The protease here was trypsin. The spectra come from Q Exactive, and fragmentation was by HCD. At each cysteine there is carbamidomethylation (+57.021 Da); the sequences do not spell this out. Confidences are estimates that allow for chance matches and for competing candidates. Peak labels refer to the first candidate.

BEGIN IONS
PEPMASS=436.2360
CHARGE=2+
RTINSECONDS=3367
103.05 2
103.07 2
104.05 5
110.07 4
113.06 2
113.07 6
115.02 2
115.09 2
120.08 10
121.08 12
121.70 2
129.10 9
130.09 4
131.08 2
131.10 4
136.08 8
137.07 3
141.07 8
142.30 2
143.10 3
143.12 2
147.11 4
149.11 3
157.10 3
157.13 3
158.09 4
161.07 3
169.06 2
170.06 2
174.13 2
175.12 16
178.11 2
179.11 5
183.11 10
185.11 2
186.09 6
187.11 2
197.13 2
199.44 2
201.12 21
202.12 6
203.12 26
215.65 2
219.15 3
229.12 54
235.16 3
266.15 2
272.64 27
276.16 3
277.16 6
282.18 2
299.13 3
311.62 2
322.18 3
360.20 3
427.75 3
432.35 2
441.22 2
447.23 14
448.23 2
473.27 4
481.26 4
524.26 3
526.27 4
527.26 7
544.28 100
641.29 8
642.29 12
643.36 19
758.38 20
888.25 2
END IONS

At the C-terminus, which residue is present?
R = arginine.

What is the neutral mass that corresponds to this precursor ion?
870.457 Da, the result of (m/z minus 1.00728) times 2.

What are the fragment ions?
175.12 = y1 +R, 360.20 = y3 +NA, 447.23 = y4 +S, 544.28 = y5 +P, 272.64 = y5^2, 643.36 = y6 +V, 322.18 = y6^2, 758.38 = y7 +D, 229.12 = b2 +ID, 158.09 = y1-NH3, 526.27 = y5-H2O, 527.26 = y5-NH3, 201.12 = a2, 186.09 = internal NA, 197.13 = internal VP, 299.13 = internal PSN

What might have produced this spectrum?
1) IDVPSNAR [99%]